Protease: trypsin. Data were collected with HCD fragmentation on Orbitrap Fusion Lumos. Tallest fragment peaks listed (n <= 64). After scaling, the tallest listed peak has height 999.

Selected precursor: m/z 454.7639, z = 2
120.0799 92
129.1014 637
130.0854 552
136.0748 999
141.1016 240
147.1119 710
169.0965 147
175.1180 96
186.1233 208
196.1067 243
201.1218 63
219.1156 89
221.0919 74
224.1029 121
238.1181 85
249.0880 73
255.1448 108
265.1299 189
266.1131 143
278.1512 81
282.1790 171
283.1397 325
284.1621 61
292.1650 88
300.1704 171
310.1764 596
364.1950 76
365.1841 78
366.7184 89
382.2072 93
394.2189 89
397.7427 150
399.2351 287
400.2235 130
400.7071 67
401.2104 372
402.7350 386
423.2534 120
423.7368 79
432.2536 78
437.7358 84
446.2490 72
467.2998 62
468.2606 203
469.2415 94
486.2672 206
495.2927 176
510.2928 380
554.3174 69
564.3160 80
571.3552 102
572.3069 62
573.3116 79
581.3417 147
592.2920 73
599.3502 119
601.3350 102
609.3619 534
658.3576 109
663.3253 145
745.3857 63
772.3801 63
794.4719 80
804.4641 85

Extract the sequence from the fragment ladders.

The precursor's neutral mass is 907.513 Da, given m/z 454.7639 and charge 2+.

y series read C-terminus first; origin at water plus a proton (19.018):
y1 147.1119: +128.0941 = K
y2 310.1764: +163.0645 = Y
y4 510.2928: +200.1164 = a gap that could be L/I + S, or T + V
y5 609.3619: +99.0691 = V
y6 794.4719: +185.1100 = K(+57.02)
End of the y ladder to MH+: 114.05 = N

From a start of one proton (1.007), the b ions read from the N-terminal end:
b2 300.1704: +299.1631 = a gap that could be L/I + W
b3 399.2351: +99.0647 = V
b4 486.2672: +87.0321 = S
b5 599.3502: +113.0830 = L/I
From the last b ion to the whole peptide (MH+, less water): 291.16 = a gap that could be K + Y

With a calculated mass of 907.513 Da, NK[+57.0215]VSLYK is the matched peptide. The mass differences alone cannot distinguish L from I.

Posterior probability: 85%
Marked peaks: 147.1119 [y1] | 310.1764 [y2] | 510.2928 [y4] | 609.3619 [y5] | 794.4719 [y6] | 397.7427 [y6^2] | 300.1704 [b2] | 399.2351 [b3] | 486.2672 [b4] | 599.3502 [b5] | 129.1014 [y1-H2O] | 130.0854 [y1-NH3] | 292.1650 [y2-H2O] | 283.1397 [b2-NH3] | 382.2072 [b3-NH3] | 468.2606 [b4-H2O] | 469.2415 [b4-NH3] | 581.3417 [b5-H2O] | 745.3857 [b6-NH3] | 571.3552 [a5] | 446.2490 [prec-NH3^2] | 201.1218 [internal-SL] | 136.0748 [Imm-Y]